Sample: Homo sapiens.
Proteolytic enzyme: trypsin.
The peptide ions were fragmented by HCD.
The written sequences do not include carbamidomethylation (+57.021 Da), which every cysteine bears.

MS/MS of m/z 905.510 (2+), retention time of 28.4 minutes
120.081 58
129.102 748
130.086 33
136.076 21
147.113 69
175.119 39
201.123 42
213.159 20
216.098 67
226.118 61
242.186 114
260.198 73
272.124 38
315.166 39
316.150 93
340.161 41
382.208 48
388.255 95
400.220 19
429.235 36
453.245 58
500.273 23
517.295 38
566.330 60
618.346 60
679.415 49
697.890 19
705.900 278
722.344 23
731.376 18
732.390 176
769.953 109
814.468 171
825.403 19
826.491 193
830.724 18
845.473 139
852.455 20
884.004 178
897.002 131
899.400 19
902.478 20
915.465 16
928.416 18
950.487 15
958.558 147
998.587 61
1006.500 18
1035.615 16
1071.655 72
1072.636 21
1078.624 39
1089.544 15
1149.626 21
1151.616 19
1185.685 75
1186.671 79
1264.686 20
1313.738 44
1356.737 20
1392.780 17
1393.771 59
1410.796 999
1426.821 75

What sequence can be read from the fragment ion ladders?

The precursor sits at m/z 905.510 with charge 2+, so the neutral mass is 1809.005 Da.

y series, C-terminal residue first, counted from water plus a proton (19.018):
y1 147.113: +128.095 = K
y2 260.198: +113.085 = L/I
y 388.255: +128.057 = possibly Q, or A + G
y 517.295: +129.040 = E
y 618.346: +101.051 = T
y 732.390: +114.044 = N
y 845.473: +113.083 = L/I
y 958.558: +113.085 = L/I
y 1185.685: +227.127 = possibly A + R, or L/I + N, or Q + V
y 1313.738: +128.053 = Q
y 1410.796: +97.058 = P
From the last y ion to the whole peptide (MH+): 399.22 = an unread stretch

Reading from the N-terminal end, the b series starts at a proton (1.007):
b2 272.124: +271.117 = possibly D + R
b3 400.220: +128.096 = K
b 852.455: +452.235 = an unread stretch
b 1078.624: +226.169 = a mass that would fit L/I + L/I

Together the steps give {271.117}KPQ{227.127}LLNTE{128.057}LK, with each open stretch written as its mass. Mass does not tell L from I, so L stands for either.

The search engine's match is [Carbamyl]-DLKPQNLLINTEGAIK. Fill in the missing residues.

271.117 = [Carbamyl]-DL (calculated 271.117)
227.127 = NL (calculated 227.127)
128.057 = GA (calculated 128.059)
The peptide's calculated mass is 1809.000 Da.

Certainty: secure
Annotated peaks: y1-H2O = 129.102; y1-NH3 = 130.086; y1 = 147.113; internal NT = 216.098; internal PQ = 226.118; y2-H2O = 242.186; y2 = 260.198; b2 = 272.124; internal PQN = 340.161; b3-H2O = 382.208; y4 = 388.255; b3 = 400.220; internal PQNL = 453.245; y5-NH3 = 500.273; y5 = 517.295; internal PQNLL = 566.330; y6 = 618.346; internal PQNLLI = 679.415; y13++ = 705.900; b6-NH3 = 722.344; y7 = 732.390; y14++ = 769.953; y15++ = 826.491; y8 = 845.473; b7 = 852.455; precursor-NH3++ = 897.002; y9 = 958.558; b9 = 1078.624; y11 = 1185.685; y12 = 1313.738; y13-H2O = 1392.780; y13-NH3 = 1393.771; y13 = 1410.796